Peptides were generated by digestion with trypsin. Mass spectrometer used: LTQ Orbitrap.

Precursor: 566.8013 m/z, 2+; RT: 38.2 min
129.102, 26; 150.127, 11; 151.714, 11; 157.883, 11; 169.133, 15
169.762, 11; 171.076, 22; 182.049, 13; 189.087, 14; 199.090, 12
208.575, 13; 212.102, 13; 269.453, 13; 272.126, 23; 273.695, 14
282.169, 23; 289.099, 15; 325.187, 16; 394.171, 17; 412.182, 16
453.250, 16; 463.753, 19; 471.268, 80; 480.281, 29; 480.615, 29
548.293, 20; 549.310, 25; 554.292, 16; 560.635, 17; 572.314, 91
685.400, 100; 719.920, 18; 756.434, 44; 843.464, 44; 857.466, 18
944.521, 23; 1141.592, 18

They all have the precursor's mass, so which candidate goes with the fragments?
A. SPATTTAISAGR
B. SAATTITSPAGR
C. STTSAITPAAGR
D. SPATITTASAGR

Candidate C. For the b and y ions, the match counts are 0 for A, 0 for B, 7 for C and 0 for D.

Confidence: 0.99
Interpreted peaks:
171.08 b2-H2O
189.09 b2
272.13 b3-H2O
463.75 y10-H2O²⁺
471.27 y5
572.31 y6
685.40 y7
756.43 y8
843.46 y9
944.52 y10